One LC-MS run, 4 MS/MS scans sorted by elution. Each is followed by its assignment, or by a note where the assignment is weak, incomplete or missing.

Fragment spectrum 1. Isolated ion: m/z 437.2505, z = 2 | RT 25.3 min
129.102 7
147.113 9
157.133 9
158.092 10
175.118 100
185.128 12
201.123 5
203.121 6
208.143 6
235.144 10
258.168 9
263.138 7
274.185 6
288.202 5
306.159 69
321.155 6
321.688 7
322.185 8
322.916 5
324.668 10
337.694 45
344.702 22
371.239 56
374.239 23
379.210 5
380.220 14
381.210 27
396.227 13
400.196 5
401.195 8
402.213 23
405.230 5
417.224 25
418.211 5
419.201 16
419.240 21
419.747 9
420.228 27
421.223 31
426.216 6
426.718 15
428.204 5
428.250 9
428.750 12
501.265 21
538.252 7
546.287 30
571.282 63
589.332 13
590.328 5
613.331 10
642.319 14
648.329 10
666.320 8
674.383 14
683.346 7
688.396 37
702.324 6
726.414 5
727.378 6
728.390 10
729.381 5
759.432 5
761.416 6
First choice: no confident match

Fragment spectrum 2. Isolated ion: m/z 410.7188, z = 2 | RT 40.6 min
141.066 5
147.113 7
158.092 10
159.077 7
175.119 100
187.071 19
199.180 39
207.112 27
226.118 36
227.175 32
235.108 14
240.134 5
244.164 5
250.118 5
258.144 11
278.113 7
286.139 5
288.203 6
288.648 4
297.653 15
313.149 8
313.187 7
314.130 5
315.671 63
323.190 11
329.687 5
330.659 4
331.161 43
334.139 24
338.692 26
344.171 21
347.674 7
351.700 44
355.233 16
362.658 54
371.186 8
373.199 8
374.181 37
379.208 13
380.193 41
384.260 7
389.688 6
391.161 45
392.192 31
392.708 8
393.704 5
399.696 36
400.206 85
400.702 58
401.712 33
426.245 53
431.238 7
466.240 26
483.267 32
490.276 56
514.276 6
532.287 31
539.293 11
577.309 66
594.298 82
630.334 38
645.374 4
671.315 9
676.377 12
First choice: GSVSPAFR, probability 70%
Assigned peaks:
* 175.119 = y1
* 490.276 = y4
* 577.309 = y5
* 676.377 = y6
* 338.692 = y6^2
* 331.161 = b4
* 158.092 = y1-NH3
* 329.687 = y6-H2O^2
* 373.199 = y7-H2O^2
* 226.118 = b3-H2O
* 313.149 = b4-H2O
* 401.712 = parent-H2O^2

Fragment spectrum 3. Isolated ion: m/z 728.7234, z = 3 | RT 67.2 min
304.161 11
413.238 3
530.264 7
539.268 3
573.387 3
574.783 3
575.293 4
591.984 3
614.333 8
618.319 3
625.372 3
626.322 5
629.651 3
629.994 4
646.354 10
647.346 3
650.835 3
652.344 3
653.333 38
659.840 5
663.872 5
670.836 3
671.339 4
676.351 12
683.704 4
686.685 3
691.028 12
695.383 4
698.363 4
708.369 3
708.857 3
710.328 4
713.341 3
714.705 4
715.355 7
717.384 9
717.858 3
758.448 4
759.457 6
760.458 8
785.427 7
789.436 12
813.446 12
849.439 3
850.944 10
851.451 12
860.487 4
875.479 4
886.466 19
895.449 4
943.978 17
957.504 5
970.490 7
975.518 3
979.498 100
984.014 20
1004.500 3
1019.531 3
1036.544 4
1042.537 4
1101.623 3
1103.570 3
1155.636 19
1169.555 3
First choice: no reliable match

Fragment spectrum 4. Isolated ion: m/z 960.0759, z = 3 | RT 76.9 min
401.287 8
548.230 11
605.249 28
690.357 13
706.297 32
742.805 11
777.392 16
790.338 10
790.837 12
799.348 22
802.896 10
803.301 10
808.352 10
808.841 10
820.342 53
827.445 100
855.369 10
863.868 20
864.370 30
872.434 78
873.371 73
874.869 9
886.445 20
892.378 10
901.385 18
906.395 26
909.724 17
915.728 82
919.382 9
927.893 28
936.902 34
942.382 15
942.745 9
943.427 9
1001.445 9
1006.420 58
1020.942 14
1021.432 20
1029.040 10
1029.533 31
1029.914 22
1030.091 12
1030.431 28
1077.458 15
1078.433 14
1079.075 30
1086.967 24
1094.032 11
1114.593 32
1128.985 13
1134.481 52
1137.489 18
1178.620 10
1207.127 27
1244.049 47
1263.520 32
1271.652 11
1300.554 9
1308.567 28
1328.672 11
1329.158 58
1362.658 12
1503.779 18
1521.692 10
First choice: unidentified

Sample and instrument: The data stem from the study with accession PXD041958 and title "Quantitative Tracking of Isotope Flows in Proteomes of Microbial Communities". Chemoautotrophic acid mine drainage biofilms grown in laboratory bioreactors with (15NH4)2SO4 as nitrogen source; whole-cell protein extract digested and analysed by LC-MS/MS on an LTQ Orbitrap Velos with Orbitrap MS2. Sample conditions: organism: acid mine drainage microbial community; material: biofilm; time: time point 0; setting: laboratory bioreactor, 40 °C, aerobic. Digest: trypsin. Fragment spectra were generated by CID and measured on LTQ Orbitrap Velos.